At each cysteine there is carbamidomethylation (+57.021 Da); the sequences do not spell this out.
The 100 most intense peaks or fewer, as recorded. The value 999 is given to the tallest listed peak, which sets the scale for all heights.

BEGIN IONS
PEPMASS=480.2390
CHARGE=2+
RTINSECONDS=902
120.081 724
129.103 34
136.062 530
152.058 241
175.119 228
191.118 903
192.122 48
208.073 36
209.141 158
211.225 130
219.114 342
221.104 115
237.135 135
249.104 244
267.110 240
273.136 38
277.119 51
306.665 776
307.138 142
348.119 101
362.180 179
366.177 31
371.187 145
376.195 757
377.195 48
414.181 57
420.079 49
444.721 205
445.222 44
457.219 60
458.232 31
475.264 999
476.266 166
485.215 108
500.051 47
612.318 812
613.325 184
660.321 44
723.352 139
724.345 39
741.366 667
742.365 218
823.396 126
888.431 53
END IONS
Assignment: AFEHVSNR
Match confidence: high, 99%
Modified residues: none; Theoretical neutral mass: 958.4621 Da; Order not fixed by the main ion series: S6-N7
Annotation:
120.081: imm F
175.119: y_1
191.118: a_2
192.122: a_2 isotope
209.141: int. HV-CO
219.114: b_2
237.135: int. HV
267.110: int. EH
277.119: int. FE
306.665: y_5²⁺
362.180: y_6-H2O²⁺
366.177: int. EHV
371.187: y_6²⁺
376.195: y_3
377.195: y_3 isotope
414.181: int. FEH
444.721: y_7²⁺
445.222: y_7²⁺ isotope
457.219: a_4
475.264: y_4
476.266: y_4 isotope
485.215: b_4
612.318: y_5
613.325: y_5 isotope
723.352: y_6-H2O
724.345: y_6-NH3
741.366: y_6
742.365: y_6 isotope
888.431: y_7

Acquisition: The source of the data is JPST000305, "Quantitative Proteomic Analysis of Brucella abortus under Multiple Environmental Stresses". Biological source: Brucella abortus. Sample conditions: strain: 104-M; material: cells. The digestion used trypsin. The spectra were recorded on Q Exactive.